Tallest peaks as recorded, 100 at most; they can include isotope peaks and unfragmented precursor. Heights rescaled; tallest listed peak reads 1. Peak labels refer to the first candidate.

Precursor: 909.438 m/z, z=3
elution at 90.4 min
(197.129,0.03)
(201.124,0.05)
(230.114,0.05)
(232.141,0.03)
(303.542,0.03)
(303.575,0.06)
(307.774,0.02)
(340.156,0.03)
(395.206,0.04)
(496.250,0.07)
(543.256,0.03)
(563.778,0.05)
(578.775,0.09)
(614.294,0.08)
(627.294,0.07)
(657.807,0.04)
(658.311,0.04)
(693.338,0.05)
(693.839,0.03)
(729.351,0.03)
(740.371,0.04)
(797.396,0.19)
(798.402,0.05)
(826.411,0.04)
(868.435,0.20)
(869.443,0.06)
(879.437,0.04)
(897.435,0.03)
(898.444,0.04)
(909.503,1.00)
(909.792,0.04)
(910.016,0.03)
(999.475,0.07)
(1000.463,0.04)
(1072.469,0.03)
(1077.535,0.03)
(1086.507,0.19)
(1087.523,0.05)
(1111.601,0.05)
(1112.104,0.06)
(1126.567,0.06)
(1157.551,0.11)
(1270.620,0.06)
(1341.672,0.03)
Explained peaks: 232.141 y2+, 395.206 y3+, 496.250 y4+, 627.294 y5+, 740.371 y6+, 797.396 y7+, 868.435 y8+, 999.475 y9+, 1086.507 y10+, 1157.551 y11+, 1270.620 y12+, 1341.672 y13+, 230.114 b3+, 826.411 b11+, 897.435 b12+, 1126.567 b15+, 879.437 b12-H2O+, 869.443 a12+, 798.402 y7+ 13C, 898.444 b12+ 13C
Putative IDs:
1. SAAPGGGSVAAASAAMGAALASMAGLMTYGR (prob. 0.99)
Modified residues: none
Formula: C113H188N34O38S3
Calculated monoisotopic mass: 2725.2986 Da
Species: Bos taurus
Observed mass: 2725.292 Da

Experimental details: Sample organism: Bos taurus. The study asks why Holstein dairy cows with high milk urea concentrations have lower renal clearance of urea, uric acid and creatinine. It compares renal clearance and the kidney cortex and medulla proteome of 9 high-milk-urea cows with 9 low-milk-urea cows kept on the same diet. The sample: strain: German Holstein; material: kidney cortex and medulla; medium: total mixed ration, 15% crude protein. Cleaved with trypsin. These spectra were measured on Q Exactive HF.